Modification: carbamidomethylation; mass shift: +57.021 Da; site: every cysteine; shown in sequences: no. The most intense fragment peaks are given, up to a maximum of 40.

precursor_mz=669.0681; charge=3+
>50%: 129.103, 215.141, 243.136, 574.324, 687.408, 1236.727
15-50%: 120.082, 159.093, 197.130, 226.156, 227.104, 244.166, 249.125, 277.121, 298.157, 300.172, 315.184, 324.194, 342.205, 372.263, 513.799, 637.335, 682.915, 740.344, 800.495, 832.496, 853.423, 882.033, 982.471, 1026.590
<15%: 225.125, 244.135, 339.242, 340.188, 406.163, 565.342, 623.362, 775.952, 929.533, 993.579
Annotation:
y2 +PK 244.166
y3 +K 372.263
y5 +SD 574.324
y6 +L 687.408
y7 +L 800.495
y8 +E 929.533
y9 +P 1026.590
y9^2 513.799
y11 +PL 1236.727
y12^2 +K 682.915
y13^2 +W 775.952
y14^2 +L 832.496
y15^2 +V 882.033
b2 +EL 243.136
b3 +V 342.205
y1-H2O 129.103
y2-H2O 226.156
b2-H2O 225.125
b3-H2O 324.194
b5-H2O 623.362
a2 215.141
PE internal 227.104
LW internal 300.172
WK internal 315.184
KPL internal 339.242
LPE internal 340.188
imm. W 159.093
Possible identities:
#1 ELVLWKPLPELLSDKPK (confidence 0.99)
Formula: C96H157N21O25
Calculated monoisotopic mass: 2004.1659 Da
Precursor mass error: +8.2 ppm
Matched intensity: 74%
Backbone bonds with an ion: 12 of 16
Measured neutral mass: 2004.182 Da

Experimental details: Sample from Homo sapiens. The peptide ions were fragmented by HCD.